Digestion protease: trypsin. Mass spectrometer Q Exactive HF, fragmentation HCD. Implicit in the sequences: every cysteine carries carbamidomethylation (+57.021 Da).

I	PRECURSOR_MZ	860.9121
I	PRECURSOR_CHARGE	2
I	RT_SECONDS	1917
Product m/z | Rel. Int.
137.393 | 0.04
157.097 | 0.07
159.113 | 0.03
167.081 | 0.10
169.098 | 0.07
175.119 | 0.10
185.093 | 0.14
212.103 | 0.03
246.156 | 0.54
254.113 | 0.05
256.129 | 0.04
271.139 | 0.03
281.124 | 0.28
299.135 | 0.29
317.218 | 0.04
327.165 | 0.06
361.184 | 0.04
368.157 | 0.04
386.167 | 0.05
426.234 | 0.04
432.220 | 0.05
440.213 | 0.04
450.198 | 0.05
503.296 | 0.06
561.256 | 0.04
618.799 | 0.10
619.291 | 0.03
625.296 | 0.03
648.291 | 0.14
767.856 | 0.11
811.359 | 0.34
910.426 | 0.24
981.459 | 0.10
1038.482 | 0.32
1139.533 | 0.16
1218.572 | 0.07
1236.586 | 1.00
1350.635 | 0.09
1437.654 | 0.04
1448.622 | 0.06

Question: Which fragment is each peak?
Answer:
y(1)	175.119
y(2)	246.156
y(3)	361.184
y(4)	432.220
y(5)	561.256
y(6)	648.291
y(7)	811.359
y(8)	910.426
y(9)	981.459
y(10)	1038.482
y(11)	1139.533
y(12)	1236.586
y(12) 2+	618.799
y(13)	1350.635
y(14)	1437.654
y(15) 2+	767.856
y(12)-H2O	1218.572
b(2)-H2O	169.098
a(2)	159.113
int(SP-CO)	157.097
int(SP-H2O)	167.081
int(SP)	185.093
int(NP)	212.103
int(PTG)	256.129
int(PSN-H2O)	281.124
int(PSN)	299.135
int(PTGA)	327.165
int(SPSN)	386.167
int(PTGAV)	426.234

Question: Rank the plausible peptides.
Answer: VSPSNPTGAVYSEADAR, very high

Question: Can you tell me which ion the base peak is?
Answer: m/z 1236.586, ion y(12), the last 12 residues (PTGAVYSEADAR), charge 1+.

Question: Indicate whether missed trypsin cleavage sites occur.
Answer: None were missed.